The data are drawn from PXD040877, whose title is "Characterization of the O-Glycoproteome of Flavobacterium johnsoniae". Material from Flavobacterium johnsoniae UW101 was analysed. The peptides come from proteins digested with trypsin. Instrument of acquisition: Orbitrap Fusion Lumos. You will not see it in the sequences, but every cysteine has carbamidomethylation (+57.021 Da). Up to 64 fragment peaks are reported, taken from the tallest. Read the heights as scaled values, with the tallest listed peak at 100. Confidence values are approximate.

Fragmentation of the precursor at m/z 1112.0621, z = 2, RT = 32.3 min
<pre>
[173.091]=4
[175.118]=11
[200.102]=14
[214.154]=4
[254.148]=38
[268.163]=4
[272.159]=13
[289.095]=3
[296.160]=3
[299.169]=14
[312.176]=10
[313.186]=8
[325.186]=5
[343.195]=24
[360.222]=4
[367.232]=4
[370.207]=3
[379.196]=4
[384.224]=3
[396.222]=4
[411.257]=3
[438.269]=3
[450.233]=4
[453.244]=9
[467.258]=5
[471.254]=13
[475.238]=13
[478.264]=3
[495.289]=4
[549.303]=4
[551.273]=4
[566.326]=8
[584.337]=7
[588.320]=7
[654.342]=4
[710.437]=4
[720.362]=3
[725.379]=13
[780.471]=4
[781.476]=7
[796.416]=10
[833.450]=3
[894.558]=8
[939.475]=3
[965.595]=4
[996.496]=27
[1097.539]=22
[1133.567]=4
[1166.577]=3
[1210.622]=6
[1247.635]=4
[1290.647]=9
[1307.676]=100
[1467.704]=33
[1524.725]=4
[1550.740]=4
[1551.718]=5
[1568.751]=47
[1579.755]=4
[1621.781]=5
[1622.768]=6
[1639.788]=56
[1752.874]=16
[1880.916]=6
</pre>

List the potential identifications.
ATVAQIATCPITGE[Methyl]AHLYHR
How sure: 90%

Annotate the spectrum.
b2+ at 173.091; y1+ at 175.118; internal-AQ at 200.102; b3-H2O+ at 254.148; b3+ at 272.159; internal-VAQ at 299.169; y2+ at 312.176; internal-AQI at 313.186; b4-H2O+ at 325.186; b4+ at 343.195; internal-AQIA at 384.224; b5-H2O+ at 453.244; b5+ at 471.254; y3+ at 475.238; internal-HLYH at 551.273; b6-H2O+ at 566.326; b6+ at 584.337; y4+ at 588.320; y11++ at 654.342; y5+ at 725.379; y6+ at 796.416; y7+ at 939.475; y8+ at 996.496; y9+ at 1097.539; y10+ at 1210.622; y11-NH3+ at 1290.647; y11+ at 1307.676; y12+ at 1467.704; y13-H2O+ at 1550.740; y13-NH3+ at 1551.718; y13+ at 1568.751; y14-H2O+ at 1621.781; y14-NH3+ at 1622.768; y14+ at 1639.788; y15+ at 1752.874; y16+ at 1880.916